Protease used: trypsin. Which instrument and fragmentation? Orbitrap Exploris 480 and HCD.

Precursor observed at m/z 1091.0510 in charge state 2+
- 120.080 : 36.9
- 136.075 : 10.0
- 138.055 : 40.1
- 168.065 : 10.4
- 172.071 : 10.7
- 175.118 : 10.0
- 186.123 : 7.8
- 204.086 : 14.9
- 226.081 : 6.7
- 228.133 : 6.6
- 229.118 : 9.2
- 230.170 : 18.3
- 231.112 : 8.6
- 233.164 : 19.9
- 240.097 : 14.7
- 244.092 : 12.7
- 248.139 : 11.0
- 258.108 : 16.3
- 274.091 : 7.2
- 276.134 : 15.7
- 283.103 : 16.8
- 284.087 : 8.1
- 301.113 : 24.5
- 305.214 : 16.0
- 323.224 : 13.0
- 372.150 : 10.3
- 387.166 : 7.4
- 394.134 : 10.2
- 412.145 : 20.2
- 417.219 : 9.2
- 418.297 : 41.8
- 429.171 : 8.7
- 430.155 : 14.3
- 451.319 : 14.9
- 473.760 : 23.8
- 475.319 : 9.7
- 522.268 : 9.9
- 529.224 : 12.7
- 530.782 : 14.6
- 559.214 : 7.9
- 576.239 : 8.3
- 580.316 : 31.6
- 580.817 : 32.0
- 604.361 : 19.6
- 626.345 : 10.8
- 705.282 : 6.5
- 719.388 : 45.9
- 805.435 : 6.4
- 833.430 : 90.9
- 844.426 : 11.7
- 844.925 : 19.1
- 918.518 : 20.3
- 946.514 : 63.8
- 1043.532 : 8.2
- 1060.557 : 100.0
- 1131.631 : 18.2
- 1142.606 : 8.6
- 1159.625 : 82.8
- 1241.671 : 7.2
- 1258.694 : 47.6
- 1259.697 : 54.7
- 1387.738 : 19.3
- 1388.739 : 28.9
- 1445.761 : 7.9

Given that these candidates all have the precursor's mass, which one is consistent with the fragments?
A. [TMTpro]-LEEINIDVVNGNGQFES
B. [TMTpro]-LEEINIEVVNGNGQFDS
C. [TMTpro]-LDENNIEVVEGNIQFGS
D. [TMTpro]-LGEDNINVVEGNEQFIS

(D)
Compare the matched b and y ions: 2 for A, 1 for B, 1 for C and 10 for D.

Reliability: confident
What each peak is: 1060.56 is b7, 833.43 is b5, 1159.63 is b8, 946.51 is b6, 1259.70 is b9 isotope, 1258.69 is b9, 719.39 is b4, 418.30 is b1, 120.08 is Imm-F, 1388.74 is b10 isotope, 301.11 is internal EGN, 918.52 is a6, 604.36 is b3, 1387.74 is b10, 1131.63 is a8, 283.10 is internal EGN-H2O, 258.11 is internal EQ, 305.21 is whole tag, 276.13 is internal QF, 240.10 is internal EQ-H2O, 430.16 is internal EGNE, 244.09 is internal NE, 248.14 is internal QF-CO, 172.07 is internal GN, 372.15 is internal NEQ, 475.32 is b2, 229.12 is internal VE, 429.17 is internal GNEQ, 1142.61 is b8-NH3, 1043.53 is b7-NH3, 1241.67 is b9-NH3, 226.08 is internal NE-H2O, 228.13 is internal NI, 805.44 is a5